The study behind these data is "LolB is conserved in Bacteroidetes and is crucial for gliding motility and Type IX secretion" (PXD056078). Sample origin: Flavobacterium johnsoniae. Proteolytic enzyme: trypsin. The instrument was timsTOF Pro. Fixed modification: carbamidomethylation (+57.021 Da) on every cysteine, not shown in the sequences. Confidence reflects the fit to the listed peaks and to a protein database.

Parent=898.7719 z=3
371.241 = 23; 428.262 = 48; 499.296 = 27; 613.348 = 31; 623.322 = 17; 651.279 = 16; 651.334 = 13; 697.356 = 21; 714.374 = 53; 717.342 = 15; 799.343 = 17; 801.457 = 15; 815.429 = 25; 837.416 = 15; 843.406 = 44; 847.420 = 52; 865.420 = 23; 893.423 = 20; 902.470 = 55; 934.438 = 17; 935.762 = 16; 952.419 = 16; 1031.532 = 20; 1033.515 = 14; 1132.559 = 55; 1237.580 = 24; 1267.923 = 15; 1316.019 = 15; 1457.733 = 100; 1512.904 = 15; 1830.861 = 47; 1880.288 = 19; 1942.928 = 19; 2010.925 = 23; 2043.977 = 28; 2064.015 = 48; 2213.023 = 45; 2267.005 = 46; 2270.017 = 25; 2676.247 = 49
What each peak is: 371.241 -> y3, 428.262 -> y4, 499.296 -> y5, 613.348 -> y6, 623.322 -> y12 2+, 651.279 -> b6, 697.356 -> y7-NH3, 815.429 -> y8, 837.416 -> a8, 843.406 -> y16 2+, 865.420 -> b8, 902.470 -> y9, 934.438 -> b9-H2O, 1031.532 -> y10, 1132.559 -> y11, 1237.580 -> b12, 1457.733 -> y14, 1942.928 -> y19, 2043.977 -> y20, 2267.005 -> b22
First choice: AGPFDYTISGPMPDITESTTNAGPVR, 0.90
Mods: none; Calculated mass: 2693.2643 Da; Mass error: +11.0 ppm; Intensity explained: 55%; Bonds covered: 14 of 25; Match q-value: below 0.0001; Species: Flavobacterium johnsoniae; Residues whose order the peaks leave open: A1-Y6, S9-G10, P11-M12, P13-D14, P24-R26